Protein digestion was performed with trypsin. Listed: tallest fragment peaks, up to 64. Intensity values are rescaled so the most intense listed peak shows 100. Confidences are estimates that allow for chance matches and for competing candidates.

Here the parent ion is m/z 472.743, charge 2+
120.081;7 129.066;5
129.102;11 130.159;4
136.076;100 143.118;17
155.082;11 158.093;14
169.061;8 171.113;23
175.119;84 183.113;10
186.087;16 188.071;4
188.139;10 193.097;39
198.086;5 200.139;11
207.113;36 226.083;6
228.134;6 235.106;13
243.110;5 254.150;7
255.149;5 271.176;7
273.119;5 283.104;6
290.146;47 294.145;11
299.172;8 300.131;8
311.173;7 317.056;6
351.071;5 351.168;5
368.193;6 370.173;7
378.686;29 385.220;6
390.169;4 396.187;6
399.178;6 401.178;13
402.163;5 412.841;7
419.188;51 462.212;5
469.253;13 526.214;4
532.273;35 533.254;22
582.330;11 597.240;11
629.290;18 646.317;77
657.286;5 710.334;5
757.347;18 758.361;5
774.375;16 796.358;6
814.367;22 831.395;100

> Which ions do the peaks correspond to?
- y1 +R, 175.12
- y2 +D, 290.15
- y3 +E, 419.19
- y4 +I, 532.27
- y5 +N, 646.32
- y6 +Q, 774.38
- y7 +G, 831.40
- b2 +LG, 171.11
- b3 +Q, 299.17
- y1-NH3, 158.09
- y2-NH3, 273.12
- y3-H2O, 401.18
- y3-NH3, 402.16
- y5-NH3, 629.29
- y6-NH3, 757.35
- y6-H2O(2+), 378.69
- y7-NH3, 814.37
- b4-NH3, 396.19
- a2, 143.12
- a3, 271.18
- int GQ, 186.09
- int NI-CO, 200.14
- int NI, 228.13
- int QN, 243.11
- int GQN, 300.13

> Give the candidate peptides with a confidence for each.
LGQNIEDR
Confidence in the match: firm

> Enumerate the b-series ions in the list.
b2 and b3.

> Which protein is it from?
Acyl-CoA dehydrogenase (GCM10007049_11060, A0A918PSC5, Echinicola pacifica), residues 327 to 334.

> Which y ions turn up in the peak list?
y1, y2, y3, y4, y5, y6 and y7.